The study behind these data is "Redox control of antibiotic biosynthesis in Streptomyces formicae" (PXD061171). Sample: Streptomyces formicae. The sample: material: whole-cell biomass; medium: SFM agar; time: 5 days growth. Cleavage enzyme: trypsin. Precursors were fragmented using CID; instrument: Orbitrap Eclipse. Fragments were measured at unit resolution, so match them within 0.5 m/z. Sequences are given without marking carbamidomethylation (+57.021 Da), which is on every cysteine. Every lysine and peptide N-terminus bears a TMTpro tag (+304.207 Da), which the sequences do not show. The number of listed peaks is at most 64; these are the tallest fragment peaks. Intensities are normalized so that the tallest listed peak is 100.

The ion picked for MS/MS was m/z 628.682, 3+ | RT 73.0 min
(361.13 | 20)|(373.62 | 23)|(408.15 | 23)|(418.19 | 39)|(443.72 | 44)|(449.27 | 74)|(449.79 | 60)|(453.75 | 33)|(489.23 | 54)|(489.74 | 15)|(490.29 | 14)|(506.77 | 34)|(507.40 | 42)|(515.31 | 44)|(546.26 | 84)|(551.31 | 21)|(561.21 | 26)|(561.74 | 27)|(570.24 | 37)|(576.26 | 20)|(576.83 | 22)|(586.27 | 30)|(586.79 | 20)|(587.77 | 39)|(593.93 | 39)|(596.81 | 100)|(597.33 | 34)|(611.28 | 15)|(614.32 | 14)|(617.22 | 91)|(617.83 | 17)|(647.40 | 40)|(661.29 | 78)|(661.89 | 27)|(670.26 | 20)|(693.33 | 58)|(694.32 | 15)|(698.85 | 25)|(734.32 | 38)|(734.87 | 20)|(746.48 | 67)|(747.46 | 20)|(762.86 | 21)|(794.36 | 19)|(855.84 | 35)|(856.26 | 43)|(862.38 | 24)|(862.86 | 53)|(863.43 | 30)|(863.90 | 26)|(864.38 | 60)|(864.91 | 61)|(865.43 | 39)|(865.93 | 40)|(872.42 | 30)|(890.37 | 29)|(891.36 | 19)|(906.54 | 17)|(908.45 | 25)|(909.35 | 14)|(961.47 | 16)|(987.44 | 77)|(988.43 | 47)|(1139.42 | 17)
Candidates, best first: {"AYAFDDIAVVPSRR": "90%"}
Modifications: only the fixed ones | Monoisotopic mass: 1883.0226 Da | Intensity explained: 20% | Bonds covered: 7 of 13 | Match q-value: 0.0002 | Order taken from the database: A1-D5, I7-A8, S12-R13
Fragment annotation:
- 418.19: y3
- 449.27: y8++
- 506.77: y9++
- 515.31: y4
- 586.27: b8++
- 614.32: y5
- 734.32: b11++
- 855.84: b13++
- 872.42: b5
- 987.44: b6
- 988.43: b6 13C